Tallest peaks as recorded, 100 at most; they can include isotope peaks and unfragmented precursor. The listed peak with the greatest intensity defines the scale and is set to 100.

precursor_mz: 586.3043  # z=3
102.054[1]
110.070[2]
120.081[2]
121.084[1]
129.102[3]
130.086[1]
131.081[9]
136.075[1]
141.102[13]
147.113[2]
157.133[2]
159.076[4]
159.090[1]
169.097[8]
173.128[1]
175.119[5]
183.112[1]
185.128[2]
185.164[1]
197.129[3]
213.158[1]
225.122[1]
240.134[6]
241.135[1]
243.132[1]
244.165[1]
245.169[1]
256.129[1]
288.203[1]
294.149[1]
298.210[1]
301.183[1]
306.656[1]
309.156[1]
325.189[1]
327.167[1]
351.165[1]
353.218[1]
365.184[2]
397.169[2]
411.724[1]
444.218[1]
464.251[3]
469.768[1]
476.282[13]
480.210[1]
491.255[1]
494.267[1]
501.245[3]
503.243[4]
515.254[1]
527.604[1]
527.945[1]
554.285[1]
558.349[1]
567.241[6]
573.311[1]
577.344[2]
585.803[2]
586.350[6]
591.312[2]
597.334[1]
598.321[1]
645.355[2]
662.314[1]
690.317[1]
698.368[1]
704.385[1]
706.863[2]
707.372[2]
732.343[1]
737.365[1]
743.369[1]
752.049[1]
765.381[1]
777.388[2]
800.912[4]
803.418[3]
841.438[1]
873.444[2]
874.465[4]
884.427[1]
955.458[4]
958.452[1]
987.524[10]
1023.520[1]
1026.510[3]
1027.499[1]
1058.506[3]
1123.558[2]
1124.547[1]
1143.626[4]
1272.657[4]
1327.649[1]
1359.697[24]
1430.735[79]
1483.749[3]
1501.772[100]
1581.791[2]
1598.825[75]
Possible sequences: {"SAPAASERPLWDTSLR": "99%"}
Modifications: none; Monoisotopic mass: 1755.8904 Da; Intensity explained: 76%; Bond coverage: 12 of 15; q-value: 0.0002; Order not fixed by the main ion series: S1-A2, P9-L10, T13-S14
Interpreted peaks: y1 at 175.119, y2 at 288.203, y4 at 476.282, y5 at 591.312, y6 at 777.388, y8 at 987.524, y8²⁺ at 494.267, y9 at 1143.626, y10 at 1272.657, y11 at 1359.697, y12 at 1430.735, y13 at 1501.772, y14 at 1598.825, b2 at 159.076, b3 at 256.129, b4 at 327.167, y7-NH3 at 873.444, y12-H2O²⁺ at 706.863, y14-NH3 at 1581.791, b4-H2O at 309.156, a2 at 131.081, internal AP-CO at 141.102, internal AP at 169.097, internal APA at 240.134, internal ASER at 444.218, E immonium at 102.054, W immonium at 159.090, internal APA iso1 at 241.135

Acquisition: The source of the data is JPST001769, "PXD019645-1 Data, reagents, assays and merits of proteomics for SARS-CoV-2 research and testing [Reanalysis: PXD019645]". Protein cleavage by trypsin. These spectra were measured on Orbitrap Fusion Lumos.